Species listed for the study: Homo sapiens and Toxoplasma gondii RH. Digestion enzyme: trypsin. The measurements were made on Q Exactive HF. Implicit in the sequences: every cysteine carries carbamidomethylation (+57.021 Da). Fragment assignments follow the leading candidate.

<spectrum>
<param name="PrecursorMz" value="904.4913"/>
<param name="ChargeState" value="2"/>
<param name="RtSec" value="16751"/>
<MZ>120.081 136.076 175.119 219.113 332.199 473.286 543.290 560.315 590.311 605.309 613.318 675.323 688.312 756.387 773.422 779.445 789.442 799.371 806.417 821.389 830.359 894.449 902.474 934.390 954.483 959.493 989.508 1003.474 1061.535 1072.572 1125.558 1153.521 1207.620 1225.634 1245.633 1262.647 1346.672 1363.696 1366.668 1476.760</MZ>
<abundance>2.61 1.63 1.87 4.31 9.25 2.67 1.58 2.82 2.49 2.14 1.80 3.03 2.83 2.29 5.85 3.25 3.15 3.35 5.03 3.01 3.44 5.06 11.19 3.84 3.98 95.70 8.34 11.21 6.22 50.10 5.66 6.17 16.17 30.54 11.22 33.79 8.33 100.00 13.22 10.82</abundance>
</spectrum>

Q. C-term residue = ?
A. Arginine [R].

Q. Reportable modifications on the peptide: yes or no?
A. Yes, the peptide is modified: oxidation to kynurenine on W6.

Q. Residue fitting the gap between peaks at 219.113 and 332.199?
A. The spacing comes out at 113.086. That corresponds to leucine or isoleucine (L/I), residue mass 113.084.

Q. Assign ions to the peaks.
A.
120.081  F immonium
175.119  y(1)
219.113  b(2)
332.199  b(3)
473.286  y(4)
543.290  y(5)-NH3
560.315  y(5)
773.422  y(7)
902.474  y(8)
959.493  y(9)
1072.572  y(10)
1245.633  y(11)-NH3
1262.647  y(11)
1346.672  y(12)-NH3
1363.696  y(12)
1476.760  y(13)

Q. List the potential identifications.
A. FALITW[Trp->Kynurenin]IGENVSGLQR
Confidence in the match: high

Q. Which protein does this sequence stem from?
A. Coactosin-like protein (COTL1, Q14019, Homo sapiens), residues 76 to 91.

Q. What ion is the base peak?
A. The ion at m/z 1363.696 is y(12), corresponding to the last 12 residues (TWIGENVSGLQR), charge 1+.

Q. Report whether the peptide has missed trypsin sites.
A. No.

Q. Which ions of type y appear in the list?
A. y1, y4, y5, y7, y8, y9, y10, y11, y12 and y13.